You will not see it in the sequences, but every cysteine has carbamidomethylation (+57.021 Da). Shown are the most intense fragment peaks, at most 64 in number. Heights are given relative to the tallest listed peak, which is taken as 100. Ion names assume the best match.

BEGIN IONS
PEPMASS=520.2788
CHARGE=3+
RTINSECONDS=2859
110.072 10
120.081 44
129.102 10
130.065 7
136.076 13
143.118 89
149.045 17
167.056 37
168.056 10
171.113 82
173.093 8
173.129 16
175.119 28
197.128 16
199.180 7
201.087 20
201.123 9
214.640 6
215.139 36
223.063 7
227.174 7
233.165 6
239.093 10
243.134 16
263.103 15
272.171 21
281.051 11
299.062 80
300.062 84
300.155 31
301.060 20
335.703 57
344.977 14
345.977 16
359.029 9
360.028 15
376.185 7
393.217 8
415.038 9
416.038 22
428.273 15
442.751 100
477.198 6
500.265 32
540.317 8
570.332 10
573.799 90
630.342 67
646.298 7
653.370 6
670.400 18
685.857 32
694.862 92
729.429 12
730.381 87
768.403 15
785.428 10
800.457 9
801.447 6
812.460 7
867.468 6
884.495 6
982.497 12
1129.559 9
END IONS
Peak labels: 120.08 F immonium; 143.12 a2+; 171.11 b2+; 173.09 internal AE-CO; 175.12 y1+; 201.09 internal AE; 214.64 y3++; 215.14 internal EI-CO; 243.13 internal EI; 263.10 internal FD; 272.17 y2+; 300.16 b3+; 335.70 y5++; 376.19 internal IFD; 393.22 y6++; 428.27 y3+; 442.75 y7++; 477.20 internal FDVD; 500.27 y8++; 573.80 y9++; 630.34 y10++; 653.37 y5-NH3+; 670.40 y5+; 685.86 y11-H2O++; 694.86 y11++; 730.38 y12++; 768.40 y6-NH3+; 785.43 y6+; 867.47 y7-NH3+; 884.50 y7+; 982.50 y8-NH3+; 1129.56 y9-NH3+
ID: VAEIFDVDIERPR
Probability correct: 0.99
Modifications: none
Molecular formula: C69H111N19O22
Mass error: -0.3 ppm
Bonds covered: 11 of 12
Source protein: ABC-type (ATP-binding cassette-type) ATPase (FRAAL5769, Q0RDR5)
Residues: 214-226
Taxon: Frankia alni

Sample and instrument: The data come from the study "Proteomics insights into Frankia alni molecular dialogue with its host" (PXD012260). Sample organism: Frankia alni ACN14a. Sample details: strain: ACN14a. The digestion used trypsin. Analysis was carried out on Q Exactive.